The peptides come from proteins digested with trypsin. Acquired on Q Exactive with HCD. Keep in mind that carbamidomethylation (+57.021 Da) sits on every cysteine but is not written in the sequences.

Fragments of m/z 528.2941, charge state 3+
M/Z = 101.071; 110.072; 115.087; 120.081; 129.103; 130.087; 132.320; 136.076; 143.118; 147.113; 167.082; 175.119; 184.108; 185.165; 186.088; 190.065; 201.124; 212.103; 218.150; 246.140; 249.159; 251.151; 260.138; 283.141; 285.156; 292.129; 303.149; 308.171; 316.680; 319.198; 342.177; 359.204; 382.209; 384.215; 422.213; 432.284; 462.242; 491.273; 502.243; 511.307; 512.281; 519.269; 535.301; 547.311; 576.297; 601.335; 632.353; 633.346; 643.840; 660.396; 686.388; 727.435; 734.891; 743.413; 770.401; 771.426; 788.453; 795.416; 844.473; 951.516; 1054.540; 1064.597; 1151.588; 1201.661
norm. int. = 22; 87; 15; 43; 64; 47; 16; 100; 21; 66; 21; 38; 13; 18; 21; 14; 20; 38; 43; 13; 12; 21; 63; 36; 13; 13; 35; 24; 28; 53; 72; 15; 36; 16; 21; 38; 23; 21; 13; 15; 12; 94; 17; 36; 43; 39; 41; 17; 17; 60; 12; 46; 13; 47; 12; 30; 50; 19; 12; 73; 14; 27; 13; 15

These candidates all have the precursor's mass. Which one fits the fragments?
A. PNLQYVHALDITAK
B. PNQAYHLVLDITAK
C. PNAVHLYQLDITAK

(C)

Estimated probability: 90%
Peak assignments:
* 101.071 = Q immonium
* 110.072 = H immonium
* 129.103 = y1-H2O
* 130.087 = y1-NH3
* 136.076 = Y immonium
* 147.113 = y1
* 184.108 = a2
* 186.088 = int. NA
* 201.124 = y2-NH3
* 212.103 = b2
* 218.150 = y2
* 251.151 = int. HL
* 260.138 = b5^2
* 283.141 = b3
* 285.156 = int. NAV
* 292.129 = int. YQ
* 308.171 = int. AVH
* 316.680 = b6^2
* 319.198 = y3
* 382.209 = b4
* 422.213 = int. NAVH
* 432.284 = y4
* 462.242 = b8^2
* 491.273 = a5
* 502.243 = b5-NH3
* 519.269 = b5
* 547.311 = y5
* 576.297 = b10^2
* 601.335 = y10^2
* 632.353 = b6
* 660.396 = y6
* 686.388 = y12^2
* 734.891 = y13-NH3^2
* 743.413 = y13^2
* 771.426 = y7-NH3
* 788.453 = y7
* 795.416 = b7
* 951.516 = y8
* 1064.597 = y9
* 1151.588 = b10
* 1201.661 = y10